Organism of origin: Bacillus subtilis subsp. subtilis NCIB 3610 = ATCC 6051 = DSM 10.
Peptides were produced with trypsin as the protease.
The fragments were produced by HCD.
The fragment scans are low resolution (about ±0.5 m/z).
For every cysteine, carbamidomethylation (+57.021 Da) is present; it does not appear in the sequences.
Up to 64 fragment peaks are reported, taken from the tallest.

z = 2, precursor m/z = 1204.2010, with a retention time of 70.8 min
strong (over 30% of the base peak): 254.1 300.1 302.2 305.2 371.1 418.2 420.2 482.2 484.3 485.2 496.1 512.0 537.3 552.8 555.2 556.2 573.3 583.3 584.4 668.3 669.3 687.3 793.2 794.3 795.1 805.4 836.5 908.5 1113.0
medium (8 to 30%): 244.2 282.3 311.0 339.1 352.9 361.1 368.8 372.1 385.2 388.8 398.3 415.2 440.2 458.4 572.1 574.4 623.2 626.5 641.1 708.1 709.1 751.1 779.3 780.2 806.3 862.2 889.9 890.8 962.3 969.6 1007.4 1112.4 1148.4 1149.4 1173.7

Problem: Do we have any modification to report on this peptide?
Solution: Modifications to report: none.

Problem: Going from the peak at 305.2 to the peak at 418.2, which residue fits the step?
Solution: The spacing of 113.0 matches leucine or isoleucine (L/I), whose residue mass is 113.1.

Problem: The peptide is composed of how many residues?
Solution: Residue count: 24.

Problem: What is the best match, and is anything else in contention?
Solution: LAPTTAIHGVLVDIYGVGVLITGK (almost certain, 99%)

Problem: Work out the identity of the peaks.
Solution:
a3 254.1
y3 305.2
y4 418.2
b5 484.3
b6-H2O 537.3
b6 555.2
b6 13C 556.2
b7 668.3
y7 687.3
b8 805.4
b8 13C 806.3
y22^2 1112.4
b12 1173.7

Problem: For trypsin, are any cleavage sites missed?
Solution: Zero.